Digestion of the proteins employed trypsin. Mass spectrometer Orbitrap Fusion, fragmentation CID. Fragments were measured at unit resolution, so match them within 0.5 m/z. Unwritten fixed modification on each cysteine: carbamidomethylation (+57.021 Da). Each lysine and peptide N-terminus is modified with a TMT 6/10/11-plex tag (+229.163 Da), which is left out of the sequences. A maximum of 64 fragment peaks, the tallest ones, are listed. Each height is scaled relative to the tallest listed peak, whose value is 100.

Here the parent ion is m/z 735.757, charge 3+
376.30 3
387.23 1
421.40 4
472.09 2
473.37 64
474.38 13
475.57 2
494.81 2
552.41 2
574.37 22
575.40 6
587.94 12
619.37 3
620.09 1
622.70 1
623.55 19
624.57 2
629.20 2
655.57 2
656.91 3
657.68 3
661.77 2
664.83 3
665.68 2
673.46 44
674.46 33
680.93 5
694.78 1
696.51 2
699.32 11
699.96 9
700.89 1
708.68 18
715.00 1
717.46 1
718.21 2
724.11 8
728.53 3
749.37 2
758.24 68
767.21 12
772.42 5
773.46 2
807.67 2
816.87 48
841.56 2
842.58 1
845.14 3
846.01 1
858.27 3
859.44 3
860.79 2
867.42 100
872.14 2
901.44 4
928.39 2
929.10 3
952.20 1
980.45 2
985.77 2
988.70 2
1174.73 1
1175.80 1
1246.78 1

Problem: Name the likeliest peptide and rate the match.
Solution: SPSQVLFDAATSVVTPK (almost certain, 99%)

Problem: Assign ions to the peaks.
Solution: y1 = 376.30, y2 = 473.37, y3 = 574.37, y4 = 673.46, y5 = 772.42, y6 = 859.44, b5 = 728.53, b7 = 988.70, b9 2+ = 587.94, b10 2+ = 623.55, b13 2+ = 767.21, b14 2+ = 816.87, b15 2+ = 867.42, b11-H2O 2+ = 664.83, b12-H2O 2+ = 708.68, b13-H2O 2+ = 758.24, y2 iso1 = 474.38, y3 iso1 = 575.40, y5 iso1 = 773.46

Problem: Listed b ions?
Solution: b5, b7, b9, b10, b13, b14 and b15.